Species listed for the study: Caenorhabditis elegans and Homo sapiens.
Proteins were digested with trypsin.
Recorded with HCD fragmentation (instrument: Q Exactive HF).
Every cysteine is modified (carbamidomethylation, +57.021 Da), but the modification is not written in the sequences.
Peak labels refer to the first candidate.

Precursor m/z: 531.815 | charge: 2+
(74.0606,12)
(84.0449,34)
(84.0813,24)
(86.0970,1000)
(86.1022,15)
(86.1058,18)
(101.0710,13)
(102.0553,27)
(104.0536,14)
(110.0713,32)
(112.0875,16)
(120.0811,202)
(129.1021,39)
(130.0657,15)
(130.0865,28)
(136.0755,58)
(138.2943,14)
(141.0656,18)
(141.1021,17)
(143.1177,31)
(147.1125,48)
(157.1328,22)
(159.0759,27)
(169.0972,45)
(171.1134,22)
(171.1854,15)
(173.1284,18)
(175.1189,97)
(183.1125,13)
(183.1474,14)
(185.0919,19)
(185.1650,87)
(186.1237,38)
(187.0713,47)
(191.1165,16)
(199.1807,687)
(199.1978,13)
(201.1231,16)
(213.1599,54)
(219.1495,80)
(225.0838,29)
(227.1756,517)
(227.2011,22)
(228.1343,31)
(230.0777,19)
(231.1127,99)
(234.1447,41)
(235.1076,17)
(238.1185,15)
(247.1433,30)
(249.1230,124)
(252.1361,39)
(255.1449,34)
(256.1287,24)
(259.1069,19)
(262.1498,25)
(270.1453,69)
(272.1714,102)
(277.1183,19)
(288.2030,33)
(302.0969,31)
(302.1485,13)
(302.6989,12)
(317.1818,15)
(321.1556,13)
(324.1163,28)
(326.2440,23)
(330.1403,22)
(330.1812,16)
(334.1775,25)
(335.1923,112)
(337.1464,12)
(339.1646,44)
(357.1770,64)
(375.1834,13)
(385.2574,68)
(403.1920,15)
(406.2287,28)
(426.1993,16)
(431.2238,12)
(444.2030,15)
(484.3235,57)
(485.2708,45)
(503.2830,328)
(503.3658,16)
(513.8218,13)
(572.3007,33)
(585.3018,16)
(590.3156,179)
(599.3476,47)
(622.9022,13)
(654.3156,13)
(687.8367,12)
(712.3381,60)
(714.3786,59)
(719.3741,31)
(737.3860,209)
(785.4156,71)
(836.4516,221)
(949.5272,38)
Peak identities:
- y1, 147.1125
- y2, 234.1447
- y3, 335.1923
- y4, 406.2287
- y5, 503.2830
- y6, 590.3156
- y7, 737.3860
- y8, 836.4516
- y9, 949.5272
- b2, 227.1756
- b3, 326.2440
- y1-H2O, 129.1021
- y1-NH3, 130.0865
- y3-H2O, 317.1818
- y5-H2O, 485.2708
- y6-H2O, 572.3007
- y7-H2O, 719.3741
- a2, 199.1807
- PA-CO internal, 141.1021
- PA internal, 169.0972
- SP internal, 185.0919
- LV-CO internal, 185.1650
- LV internal, 213.1599
- VF-CO internal, 219.1495
- FS internal, 235.1076
- SPA-H2O internal, 238.1185
- VF internal, 247.1433
- PAT-H2O internal, 252.1361
- SPA internal, 256.1287
- PAT internal, 270.1453
- VFS internal, 334.1775
- SPAT internal, 357.1770
- imm T, 74.0606
- imm K-NH3, 84.0813
- imm L/I, 86.0970
- imm F, 120.0811
Sequence: ILVFSPATSK
Assignment confidence: high
PTMs: none
Chemical formula: C50H83N11O14
Monoisotopic mass: 1061.6121 Da
Share of listed intensity explained: 70%
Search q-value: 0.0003
Stretches of unproven order: none